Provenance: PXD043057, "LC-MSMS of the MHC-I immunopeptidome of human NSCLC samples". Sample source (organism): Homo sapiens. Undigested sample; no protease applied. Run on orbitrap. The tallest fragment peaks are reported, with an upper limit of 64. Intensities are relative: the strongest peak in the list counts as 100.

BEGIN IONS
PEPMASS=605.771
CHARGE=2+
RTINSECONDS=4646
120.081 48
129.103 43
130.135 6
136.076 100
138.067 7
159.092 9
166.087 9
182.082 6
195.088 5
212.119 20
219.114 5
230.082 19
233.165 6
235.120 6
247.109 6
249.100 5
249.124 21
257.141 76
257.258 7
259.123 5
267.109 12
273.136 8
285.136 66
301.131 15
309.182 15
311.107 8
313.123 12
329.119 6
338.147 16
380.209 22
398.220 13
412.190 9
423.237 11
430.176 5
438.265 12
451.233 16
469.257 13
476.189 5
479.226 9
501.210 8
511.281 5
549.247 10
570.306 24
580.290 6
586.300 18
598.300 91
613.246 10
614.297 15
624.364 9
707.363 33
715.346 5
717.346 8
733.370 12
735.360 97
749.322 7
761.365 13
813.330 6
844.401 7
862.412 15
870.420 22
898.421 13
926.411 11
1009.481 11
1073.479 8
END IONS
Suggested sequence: HFIAEHYM[Oxidation]F
Probability correct: 99%
Also possible: -
Molecular formula: C58H75N13O14S
Calculated monoisotopic mass: 1209.5277 Da
Intensity explained: 73%
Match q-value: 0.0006
Protein's organism: Homo sapiens
Measured neutral mass: 1209.527 Da
Stretches of unproven order: none
Assignments: immonium F 120.08, immonium Y 136.08, y1 166.09, int(EH-18) 249.10, y2-64 249.12, a2 257.14, int(EH) 267.11, int(HY-28) 273.14, b2 285.14, int(HY) 301.13, int(YM[Oxidation]) 311.11, y2 313.12, int(AEH) 338.15, b3-18 380.21, b3 398.22, y3-64 412.19, int(EHY) 430.18, int(IAEH) 451.23, b4 469.26, y3 476.19, int(AEHY) 501.21, y4-64 549.25, a5 570.31, b5-18 580.29, b5 598.30, y4 613.25, a6 707.36, b6-18 717.35, b6 735.36, y6 813.33, y7-64 862.41, b7 898.42, y7 926.41, y8-64 1009.48, y8 1073.48